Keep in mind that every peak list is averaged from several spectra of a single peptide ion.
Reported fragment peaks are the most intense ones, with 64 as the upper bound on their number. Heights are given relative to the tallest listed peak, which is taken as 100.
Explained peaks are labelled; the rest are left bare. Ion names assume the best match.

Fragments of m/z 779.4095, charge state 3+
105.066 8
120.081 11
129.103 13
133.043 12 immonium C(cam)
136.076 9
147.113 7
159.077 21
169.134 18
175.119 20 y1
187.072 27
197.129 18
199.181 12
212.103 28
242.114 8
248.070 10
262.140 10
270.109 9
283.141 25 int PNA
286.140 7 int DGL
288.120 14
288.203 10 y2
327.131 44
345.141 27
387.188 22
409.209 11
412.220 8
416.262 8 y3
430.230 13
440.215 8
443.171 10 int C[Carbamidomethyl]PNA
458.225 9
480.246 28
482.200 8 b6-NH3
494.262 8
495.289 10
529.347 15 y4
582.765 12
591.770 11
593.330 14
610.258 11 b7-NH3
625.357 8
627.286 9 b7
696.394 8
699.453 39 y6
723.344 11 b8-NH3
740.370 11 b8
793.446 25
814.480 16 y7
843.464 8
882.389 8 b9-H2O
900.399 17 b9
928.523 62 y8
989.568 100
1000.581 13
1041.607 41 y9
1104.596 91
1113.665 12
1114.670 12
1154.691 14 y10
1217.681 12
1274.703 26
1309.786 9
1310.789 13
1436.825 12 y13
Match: QAGGGQQLC[Carbamidomethyl]PNALINDGLLQLR
Reliability: 99%
Not ruled out: none
Modifications: carbamidomethylation on C9; Formula: C98H166N32O32S; Monoisotopic mass: 2335.2067 Da; Backbone bonds with an ion: 12 of 21; From protein: Lipid kinase YegS (yegS, P76407); Protein positions: 203-224; Organism: Escherichia coli; Order taken from the database: Q1-Q7, P10-A12, G17-L18

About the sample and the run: The sample comes from Escherichia coli. Fragmented using HCD.